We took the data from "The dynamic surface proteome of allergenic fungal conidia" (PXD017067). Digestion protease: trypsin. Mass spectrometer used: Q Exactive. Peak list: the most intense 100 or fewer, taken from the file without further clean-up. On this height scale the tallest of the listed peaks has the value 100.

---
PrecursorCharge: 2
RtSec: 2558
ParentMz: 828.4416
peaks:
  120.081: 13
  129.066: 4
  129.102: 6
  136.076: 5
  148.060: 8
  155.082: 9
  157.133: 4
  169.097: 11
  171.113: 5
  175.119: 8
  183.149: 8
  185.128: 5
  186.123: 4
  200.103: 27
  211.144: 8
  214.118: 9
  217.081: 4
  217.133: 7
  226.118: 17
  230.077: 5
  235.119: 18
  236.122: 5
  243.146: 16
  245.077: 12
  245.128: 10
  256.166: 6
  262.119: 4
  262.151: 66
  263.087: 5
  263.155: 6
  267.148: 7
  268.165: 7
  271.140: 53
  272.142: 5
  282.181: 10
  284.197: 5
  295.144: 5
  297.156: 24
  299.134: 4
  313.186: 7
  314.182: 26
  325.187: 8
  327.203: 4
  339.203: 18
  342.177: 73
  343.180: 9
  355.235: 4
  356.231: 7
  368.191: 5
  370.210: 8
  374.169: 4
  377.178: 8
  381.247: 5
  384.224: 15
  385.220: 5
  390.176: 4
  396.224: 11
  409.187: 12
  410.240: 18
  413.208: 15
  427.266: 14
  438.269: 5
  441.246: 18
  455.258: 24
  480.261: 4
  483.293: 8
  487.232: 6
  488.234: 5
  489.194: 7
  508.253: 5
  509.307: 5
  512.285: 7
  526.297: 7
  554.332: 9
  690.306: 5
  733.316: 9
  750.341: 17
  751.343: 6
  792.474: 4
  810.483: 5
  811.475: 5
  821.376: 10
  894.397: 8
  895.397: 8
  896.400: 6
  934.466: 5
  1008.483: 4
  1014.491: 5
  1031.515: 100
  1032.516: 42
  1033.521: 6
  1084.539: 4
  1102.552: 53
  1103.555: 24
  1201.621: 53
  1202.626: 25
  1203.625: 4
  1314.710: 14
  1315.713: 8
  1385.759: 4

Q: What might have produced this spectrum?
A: AGAAAIVAPIAPFEDSR
Assignment confidence: 0.99

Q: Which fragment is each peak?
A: y9 at 1031.515, b5 at 342.177, y2 at 262.151, b4 at 271.140, y11 at 1201.621, y10 at 1102.552, y9 iso1 at 1032.516, b3 at 200.103, a5 at 314.182, y11 iso1 at 1202.626, y10 iso1 at 1103.555, b6 at 455.258, y6 at 750.341, a4 at 243.146, a6 at 427.266, y12 at 1314.710, imm(F) at 120.081, ED internal at 245.077, AP internal at 169.097, API internal at 282.181, PF internal at 245.128, y7 at 821.376, y6-NH3 at 733.316, b7 at 554.332, AAA internal at 214.118, b5 iso1 at 343.180, y3 at 377.178, PI-CO internal at 183.149, y12 iso1 at 1315.713, y1 at 175.119, PI internal at 211.144, PF-CO internal at 217.133, VAP internal at 268.165, y4-NH3 at 489.194, y9 iso2 at 1033.521, y2 iso1 at 263.155, AAI internal at 256.166, y6 iso1 at 751.343, AI internal at 185.128, y9-NH3 at 1014.491, AIV internal at 284.197, VA internal at 171.113, b4 iso1 at 272.142, IVAP internal at 381.247, y8 at 934.466, PFE internal at 374.169, ED-CO internal at 217.081, b2 at 129.066, AI-CO internal at 157.133, y10-H2O at 1084.539, AAAI internal at 327.203, AAIV internal at 355.235, y11 iso2 at 1203.625

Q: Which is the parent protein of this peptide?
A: Sulfate adenylyltransferase (MET3, A0A177E1R8, Alternaria alternata), residues 470 to 486.

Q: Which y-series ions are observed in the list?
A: y1, y2, y3, y6, y7, y8, y9, y10, y11 and y12.